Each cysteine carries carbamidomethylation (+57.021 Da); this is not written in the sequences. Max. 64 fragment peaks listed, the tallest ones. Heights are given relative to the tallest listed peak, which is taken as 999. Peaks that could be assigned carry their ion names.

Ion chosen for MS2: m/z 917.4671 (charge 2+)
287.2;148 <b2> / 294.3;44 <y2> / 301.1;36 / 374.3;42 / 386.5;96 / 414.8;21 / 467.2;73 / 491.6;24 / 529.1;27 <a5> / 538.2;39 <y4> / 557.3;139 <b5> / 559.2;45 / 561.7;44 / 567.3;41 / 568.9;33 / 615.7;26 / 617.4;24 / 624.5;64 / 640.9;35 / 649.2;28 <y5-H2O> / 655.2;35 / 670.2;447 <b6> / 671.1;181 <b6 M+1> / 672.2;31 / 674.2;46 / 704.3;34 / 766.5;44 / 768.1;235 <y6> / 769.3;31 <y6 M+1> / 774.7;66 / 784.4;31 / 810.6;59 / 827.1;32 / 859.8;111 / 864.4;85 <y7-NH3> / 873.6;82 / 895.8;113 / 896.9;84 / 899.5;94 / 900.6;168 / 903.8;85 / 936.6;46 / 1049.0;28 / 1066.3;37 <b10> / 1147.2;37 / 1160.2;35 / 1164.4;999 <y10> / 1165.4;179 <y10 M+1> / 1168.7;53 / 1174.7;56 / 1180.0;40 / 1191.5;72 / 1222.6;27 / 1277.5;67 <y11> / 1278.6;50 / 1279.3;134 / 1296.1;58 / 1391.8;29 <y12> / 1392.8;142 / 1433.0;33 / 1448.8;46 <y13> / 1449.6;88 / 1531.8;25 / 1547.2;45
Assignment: [Delta:H(2)C(2)]-LFVGNLPADITEDEFK (90%)
Calculated mass: 1832.9196 Da; Mass error: +0.0 ppm; Taxon: Homo sapiens; Observed mass: 1832.920 Da

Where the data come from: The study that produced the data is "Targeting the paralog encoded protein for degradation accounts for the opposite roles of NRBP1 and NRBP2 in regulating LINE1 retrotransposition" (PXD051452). This one is from Homo sapiens. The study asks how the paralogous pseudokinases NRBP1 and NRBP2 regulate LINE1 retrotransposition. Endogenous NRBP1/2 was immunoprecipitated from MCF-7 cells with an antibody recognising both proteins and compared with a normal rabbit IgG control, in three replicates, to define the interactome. Sample details: strain: MCF-7; material: cells; extract: immunoprecipitate, in-gel trypsin digest. The sample was digested using trypsin. Fragment tolerance: 0.5 m/z.